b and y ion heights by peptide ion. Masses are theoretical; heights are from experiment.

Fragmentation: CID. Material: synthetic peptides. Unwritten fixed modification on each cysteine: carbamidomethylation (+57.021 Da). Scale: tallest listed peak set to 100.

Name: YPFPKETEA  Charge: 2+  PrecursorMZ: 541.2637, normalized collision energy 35
219.098 1 y2
261.123 26 b2
289.145 1 y5(2+)
317.173 1 b5(2+)
320.145 2 y3
337.671 3 y6(2+)
381.695 1 b6(2+)
408.192 39 b3
411.206 51 y7(2+)
432.219 3 b7(2+)
449.188 1 y4
459.732 88 y8(2+)
496.740 42 b8(2+)
505.245 14 b4
577.283 6 y5
633.340 2 b5
674.336 100 y6
762.382 5 b6
821.404 58 y7
863.430 8 b7
918.457 10 y8
992.472 7 b8

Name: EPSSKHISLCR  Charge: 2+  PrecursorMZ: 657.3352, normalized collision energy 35
227.103 1 b2
265.134 1 b5(2+)
314.135 1 b3
324.679 1 y5(2+)
335.150 1 y2
390.206 1 b7(2+)
393.208 1 y6(2+)
401.167 1 b4
433.722 1 b8(2+)
448.234 1 y3
457.255 1 y7(2+)
500.771 1 y8(2+)
529.262 1 b5
535.266 3 y4
544.287 2 y9(2+)
570.279 1 b10(2+)
592.814 11 y10(2+)
648.350 100 y5
666.321 1 b6
779.405 1 b7
785.409 5 y6
866.437 1 b8
913.504 1 y7
979.521 1 b9
1000.536 1 y8
1087.568 1 y9
1139.551 1 b10
1184.620 1 y10

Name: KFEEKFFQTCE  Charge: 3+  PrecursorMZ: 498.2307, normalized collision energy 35
148.060 5 y1
203.110 1 b3(2+)
276.171 1 b2
308.091 6 y2
331.679 2 b5(2+)
405.213 3 b3
409.139 9 y3
478.747 12 b7(2+)
480.218 4 y7(2+)
534.256 8 b4
537.197 3 y4
542.777 26 b8(2+)
544.740 1 y8(2+)
593.301 27 b9(2+)
609.261 1 y9(2+)
662.351 1 b5
673.316 100 b10(2+)
682.795 1 y10(2+)
684.266 1 y5
809.419 1 b6
831.334 1 y6
956.488 1 b7
1084.546 1 b8
1217.514 1 y9

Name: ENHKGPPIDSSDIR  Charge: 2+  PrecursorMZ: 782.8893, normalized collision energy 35
244.093 1 b2
288.203 42 y2
381.152 9 b3
403.206 1 y7(2+)
403.230 1 y3
437.233 1 b8(2+)
490.262 2 y4
500.259 2 y9(2+)
509.247 14 b4
528.770 1 y10(2+)
538.262 1 b10(2+)
566.268 9 b5
577.294 29 y5
592.817 14 y11(2+)
639.291 3 b12(2+)
661.347 30 y12(2+)
663.321 2 b6
692.321 8 y6
695.833 16 b13(2+)
718.368 18 y13(2+)
760.374 8 b7
805.405 1 y7
873.458 2 b8
902.458 4 y8
988.485 15 b9
999.511 38 y9
1056.532 100 y10
1075.517 1 b10
1162.549 1 b11
1184.627 11 y11
1277.576 39 b12
1321.686 1 y12
1390.660 2 b13
1435.729 1 y13

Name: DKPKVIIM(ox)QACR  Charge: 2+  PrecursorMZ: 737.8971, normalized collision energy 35
244.129 1 b2
335.150 5 y2
341.182 2 b3
341.218 2 b6(2+)
406.187 4 y3
454.228 2 y7(2+)
469.277 4 b4
471.278 1 b8(2+)
503.762 1 y8(2+)
534.245 7 y4
535.307 1 b9(2+)
567.810 8 y9(2+)
568.345 12 b5
616.336 90 y10(2+)
650.841 2 b11(2+)
680.384 100 y11(2+)
681.281 29 y5
681.429 29 b6
794.365 31 y6
794.513 31 b7
907.449 43 y7
941.549 3 b8
1006.517 30 y8
1069.607 2 b9
1134.612 6 y9
1140.645 2 b10
1231.665 19 y10
1300.675 2 b11

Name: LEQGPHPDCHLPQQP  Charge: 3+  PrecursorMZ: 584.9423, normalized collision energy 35
243.134 5 b2
244.129 2 y2
331.666 1 b6(2+)
360.195 1 y6(2+)
371.193 2 b3
372.188 1 y3
380.193 1 b7(2+)
428.214 1 b4
440.211 1 y7(2+)
469.241 3 y4
497.724 2 y8(2+)
517.722 1 b9(2+)
525.267 2 b5
614.780 1 y10(2+)
642.793 6 b11(2+)
662.326 1 b6
663.306 1 y11(2+)
691.817 7 y12(2+)
719.383 1 y6
755.846 27 y13(2+)
759.378 1 b7
819.378 100 b14(2+)
820.368 27 y14(2+)
874.405 1 b8
879.414 1 y7
994.441 1 y8
1034.436 1 b9
1091.494 1 y9
1171.495 1 b10
1284.579 1 b11

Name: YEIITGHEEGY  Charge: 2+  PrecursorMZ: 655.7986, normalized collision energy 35
239.103 20 y2
293.113 92 b2
346.138 2 y6(2+)
368.145 2 y3
396.662 1 y7(2+)
406.197 62 b3
453.204 2 y8(2+)
472.230 1 b8(2+)
497.188 3 y4
509.746 12 y9(2+)
519.281 24 b4
536.751 6 b9(2+)
565.262 29 b10(2+)
574.267 4 y10(2+)
620.329 17 b5
634.247 7 y5
677.350 1 b6
691.268 51 y6
792.316 100 y7
814.409 5 b7
905.400 86 y8
943.452 9 b8
1018.484 85 y9
1072.495 46 b9
1129.516 28 b10
1147.527 4 y10

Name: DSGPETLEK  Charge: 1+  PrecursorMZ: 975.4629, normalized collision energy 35
276.155 1 y2
357.140 1 b4
389.239 6 y3
486.183 2 b5
490.287 17 y4
587.231 5 b6
619.330 2 y5
700.315 11 b7
716.383 13 y6
773.404 23 y7
829.357 14 b8
860.436 100 y8